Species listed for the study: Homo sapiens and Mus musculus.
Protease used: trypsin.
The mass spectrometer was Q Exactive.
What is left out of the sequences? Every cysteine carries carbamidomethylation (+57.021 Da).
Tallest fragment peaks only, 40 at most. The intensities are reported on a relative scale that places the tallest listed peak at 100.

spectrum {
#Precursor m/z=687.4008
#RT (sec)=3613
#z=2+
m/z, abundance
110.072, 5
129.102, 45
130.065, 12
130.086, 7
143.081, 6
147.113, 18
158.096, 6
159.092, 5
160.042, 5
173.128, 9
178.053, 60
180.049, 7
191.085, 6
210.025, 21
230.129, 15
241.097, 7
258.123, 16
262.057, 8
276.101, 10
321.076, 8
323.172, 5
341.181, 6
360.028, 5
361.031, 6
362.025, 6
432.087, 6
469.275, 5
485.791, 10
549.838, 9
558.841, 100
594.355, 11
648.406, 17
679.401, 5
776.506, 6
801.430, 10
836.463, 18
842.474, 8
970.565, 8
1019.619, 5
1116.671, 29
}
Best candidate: WAPGSVKPIYKK 0.99
Modifications: none; Chemical formula: C67H104N16O15; Calculated mass: 1372.7867 Da; Cleavages seen: 6 of 11; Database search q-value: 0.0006; From protein: Large ribosomal subunit protein mL66 (MRPS18A, Q9NVS2)
Marked peaks: y1 (147.113); y5 (648.406); y6 (776.506); y9 (1019.619); y10 (1116.671); y10 2+ (558.841); y11 2+ (594.355); b2 (258.123); y1-H2O (129.102); y1-NH3 (130.086); y10-H2O 2+ (549.838); a2 (230.129); internal-PGSV (341.181); internal-PGSVK (469.275); immonium W (159.092)